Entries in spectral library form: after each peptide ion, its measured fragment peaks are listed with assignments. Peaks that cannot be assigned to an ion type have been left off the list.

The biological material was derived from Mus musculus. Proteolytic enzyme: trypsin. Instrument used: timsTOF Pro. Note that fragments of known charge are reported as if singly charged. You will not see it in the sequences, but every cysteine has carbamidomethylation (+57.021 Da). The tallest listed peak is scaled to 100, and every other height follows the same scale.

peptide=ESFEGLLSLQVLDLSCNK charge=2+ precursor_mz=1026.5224
<346.138, 22> b3-H2O
<508.218, 54> y4
<621.299, 56> y5
<635.298, 48> a6
<645.283, 23> b6-H2O
<663.294, 78> b6
<719.304, 28> y6-NH3
<736.328, 75> y6
<748.386, 31> a7
<758.366, 31> b7-H2O
<776.380, 46> b7
<845.396, 42> b8-H2O
<849.410, 94> y7
<863.413, 15> b8
<948.472, 56> y8
<958.484, 21> b9-H2O
<976.495, 23> b9
<1076.537, 100> y9
<1189.633, 25> y10
<1276.650, 97> y11
Probability: 99%